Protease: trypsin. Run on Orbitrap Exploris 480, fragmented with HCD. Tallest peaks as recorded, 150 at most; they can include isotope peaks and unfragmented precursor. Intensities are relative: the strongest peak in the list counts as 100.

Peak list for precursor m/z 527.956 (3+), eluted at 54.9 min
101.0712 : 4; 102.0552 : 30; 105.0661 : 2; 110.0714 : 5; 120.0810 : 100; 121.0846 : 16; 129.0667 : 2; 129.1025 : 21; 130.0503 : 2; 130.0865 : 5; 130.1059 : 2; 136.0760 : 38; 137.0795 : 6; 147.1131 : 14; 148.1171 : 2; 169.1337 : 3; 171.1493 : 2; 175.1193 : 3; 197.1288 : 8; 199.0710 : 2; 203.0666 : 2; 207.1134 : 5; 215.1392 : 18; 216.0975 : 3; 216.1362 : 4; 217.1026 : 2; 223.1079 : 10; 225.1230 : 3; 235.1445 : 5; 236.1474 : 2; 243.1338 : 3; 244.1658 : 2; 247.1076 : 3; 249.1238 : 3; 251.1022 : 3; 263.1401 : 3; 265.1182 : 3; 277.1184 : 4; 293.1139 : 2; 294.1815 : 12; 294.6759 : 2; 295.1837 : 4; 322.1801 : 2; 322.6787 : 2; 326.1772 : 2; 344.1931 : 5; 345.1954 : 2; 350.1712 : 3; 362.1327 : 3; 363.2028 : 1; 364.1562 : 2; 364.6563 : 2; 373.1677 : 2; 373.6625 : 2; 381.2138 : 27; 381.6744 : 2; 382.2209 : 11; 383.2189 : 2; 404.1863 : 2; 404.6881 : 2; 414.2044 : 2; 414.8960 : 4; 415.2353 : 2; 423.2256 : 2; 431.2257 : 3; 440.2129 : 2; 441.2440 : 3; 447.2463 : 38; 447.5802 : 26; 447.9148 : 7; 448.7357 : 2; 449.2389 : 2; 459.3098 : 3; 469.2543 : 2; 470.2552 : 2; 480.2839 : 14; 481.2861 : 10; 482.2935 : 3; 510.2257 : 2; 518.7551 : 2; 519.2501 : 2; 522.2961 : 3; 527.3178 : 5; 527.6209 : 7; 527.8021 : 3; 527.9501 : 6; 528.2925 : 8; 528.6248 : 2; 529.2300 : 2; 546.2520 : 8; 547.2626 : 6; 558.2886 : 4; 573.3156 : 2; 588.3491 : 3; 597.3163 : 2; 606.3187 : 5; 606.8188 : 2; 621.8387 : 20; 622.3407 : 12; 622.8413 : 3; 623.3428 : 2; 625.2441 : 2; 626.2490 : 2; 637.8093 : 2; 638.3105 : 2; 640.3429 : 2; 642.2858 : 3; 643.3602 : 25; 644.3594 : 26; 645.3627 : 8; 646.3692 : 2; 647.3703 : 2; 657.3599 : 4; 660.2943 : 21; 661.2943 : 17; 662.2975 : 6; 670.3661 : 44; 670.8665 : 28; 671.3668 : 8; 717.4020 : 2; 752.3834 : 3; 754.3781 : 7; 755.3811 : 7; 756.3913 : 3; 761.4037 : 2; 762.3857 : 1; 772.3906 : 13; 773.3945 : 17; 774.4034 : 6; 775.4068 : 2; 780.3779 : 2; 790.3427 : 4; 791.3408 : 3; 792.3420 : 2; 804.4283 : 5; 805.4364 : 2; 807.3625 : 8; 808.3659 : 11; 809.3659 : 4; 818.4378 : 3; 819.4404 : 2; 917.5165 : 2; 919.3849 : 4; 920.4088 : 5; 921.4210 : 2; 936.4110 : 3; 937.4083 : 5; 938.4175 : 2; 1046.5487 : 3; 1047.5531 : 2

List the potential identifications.
ELPPVEVTEEGVRK (confident)

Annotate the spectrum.
670.3661 y12²⁺; 447.2463 y12³⁺; 102.0552 a1; 670.8665 y12²⁺ 13C; 447.5802 y12³⁺ 13C; 129.1025 y1-H2O; 621.8387 y11²⁺; 215.1392 a2; 147.1131 y1; 294.1815 int PPV; 622.3407 y11²⁺ 13C; 671.3668 y12²⁺ 13C2; 447.9148 y12³⁺ 13C2; 130.0865 y1-NH3; 295.1837 int PPV 13C; 414.8960 y11³⁺; 1046.5487 y9; 588.3491 y5; 818.4378 y7; 243.1338 b2; 522.2961 int PPVEV; 459.3098 y4; 622.8413 y11²⁺ 13C2; 225.1230 b2-H2O; 130.1059 y1-H2O 13C; 717.4020 y6; 322.1801 b3-H2O; 573.3156 y10²⁺; 819.4404 y7 13C; 917.5165 y8; 623.3428 int PPVEVT; 294.6759 y5²⁺; 423.2256 int PPVE; 1047.5531 y9 13C; 148.1171 y1 13C